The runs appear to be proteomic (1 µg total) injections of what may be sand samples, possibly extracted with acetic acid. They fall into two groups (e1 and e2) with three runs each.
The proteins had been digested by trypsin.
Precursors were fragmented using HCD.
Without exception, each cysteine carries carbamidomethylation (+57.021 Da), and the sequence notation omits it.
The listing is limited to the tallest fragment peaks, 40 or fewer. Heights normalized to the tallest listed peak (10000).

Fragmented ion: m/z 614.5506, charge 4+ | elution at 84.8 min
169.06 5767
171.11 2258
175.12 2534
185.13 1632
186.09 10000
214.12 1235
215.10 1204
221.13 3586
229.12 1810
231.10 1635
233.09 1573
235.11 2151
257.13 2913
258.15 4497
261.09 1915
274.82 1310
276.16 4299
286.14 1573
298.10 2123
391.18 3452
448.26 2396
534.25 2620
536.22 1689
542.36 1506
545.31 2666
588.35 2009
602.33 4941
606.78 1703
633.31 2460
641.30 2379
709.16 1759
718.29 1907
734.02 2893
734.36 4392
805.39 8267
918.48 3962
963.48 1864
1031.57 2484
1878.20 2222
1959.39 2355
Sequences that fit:
- GQAVDFCHWVSHLIATEIDEK: 90%
Mods: only the fixed ones
Molecular formula: C109H163N29O34S
Error: +3.9 ppm
Share of listed intensity explained: 57%
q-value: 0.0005
Residues whose order the peaks leave open: G1-Q2, V4-H12, E17-I18, E20-K21
Ion assignments: b2 at 186.09; y7 at 805.39; b2-17 at 169.06; y2-18 at 258.15; y6 at 734.36; y2 at 276.16; y8 at 918.48; y3 at 391.18; b3 at 257.13; y9 at 1031.57; y5 at 633.31; int(AV) at 171.11; int(CH) at 298.10; int(ID) at 229.12; int(TE) at 231.10; int(IA) at 185.13; int(AVD) at 286.14; int(VD) at 215.10